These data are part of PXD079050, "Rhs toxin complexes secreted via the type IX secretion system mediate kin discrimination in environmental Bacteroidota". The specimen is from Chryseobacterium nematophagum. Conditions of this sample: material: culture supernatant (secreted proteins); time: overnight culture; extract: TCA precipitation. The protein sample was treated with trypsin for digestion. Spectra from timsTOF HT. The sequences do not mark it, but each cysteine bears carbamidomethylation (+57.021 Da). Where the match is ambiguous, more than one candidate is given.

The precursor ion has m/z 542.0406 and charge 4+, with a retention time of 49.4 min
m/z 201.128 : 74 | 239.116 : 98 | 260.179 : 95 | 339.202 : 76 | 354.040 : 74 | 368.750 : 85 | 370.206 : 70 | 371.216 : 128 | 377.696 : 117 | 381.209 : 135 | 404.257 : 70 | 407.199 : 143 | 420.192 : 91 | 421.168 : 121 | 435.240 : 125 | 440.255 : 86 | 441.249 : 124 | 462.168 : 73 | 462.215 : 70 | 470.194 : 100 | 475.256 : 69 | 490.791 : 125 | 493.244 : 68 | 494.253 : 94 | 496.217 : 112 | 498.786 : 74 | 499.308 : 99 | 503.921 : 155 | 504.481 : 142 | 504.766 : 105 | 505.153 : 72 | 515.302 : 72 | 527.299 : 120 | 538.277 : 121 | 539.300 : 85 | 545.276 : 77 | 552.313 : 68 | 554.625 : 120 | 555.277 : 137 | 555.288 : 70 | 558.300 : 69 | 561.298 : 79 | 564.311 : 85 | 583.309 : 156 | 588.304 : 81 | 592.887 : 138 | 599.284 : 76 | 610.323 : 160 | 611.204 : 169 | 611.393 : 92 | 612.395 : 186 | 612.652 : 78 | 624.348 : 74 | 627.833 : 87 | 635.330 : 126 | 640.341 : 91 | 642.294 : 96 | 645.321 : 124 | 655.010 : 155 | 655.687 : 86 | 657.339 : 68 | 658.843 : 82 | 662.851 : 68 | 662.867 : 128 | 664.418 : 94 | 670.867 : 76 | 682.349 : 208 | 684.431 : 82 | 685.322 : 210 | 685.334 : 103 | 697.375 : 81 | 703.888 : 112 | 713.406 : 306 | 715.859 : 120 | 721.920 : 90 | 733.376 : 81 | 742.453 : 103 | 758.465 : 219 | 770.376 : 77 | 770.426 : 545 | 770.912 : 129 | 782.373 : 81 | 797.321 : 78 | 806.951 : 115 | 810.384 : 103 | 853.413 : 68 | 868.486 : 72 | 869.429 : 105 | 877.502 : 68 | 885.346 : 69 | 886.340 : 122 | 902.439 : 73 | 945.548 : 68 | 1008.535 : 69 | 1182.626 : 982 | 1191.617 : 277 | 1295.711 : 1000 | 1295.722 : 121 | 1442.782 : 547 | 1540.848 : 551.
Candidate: ALQQNAPFIDATHFITHLK
Chance of being right: 0.99
PTMs: none
Intensity explained: 31%
Stretches of unproven order: A1-Q4, D10-A11, T12-H13, I15-K19
Fragment matches: y6-NH3 2+ 371.22 | b4 441.25 | y8 2+ 498.79 | b5 555.29 | y10-NH3 2+ 583.31 | y5 611.39 | int. PFIDAT 645.32 | y6 758.47 | y13 2+ 770.43 | b8-NH3 853.41 | y7-H2O 877.50 | y10 1182.63 | y11 1295.71 | y12 1442.78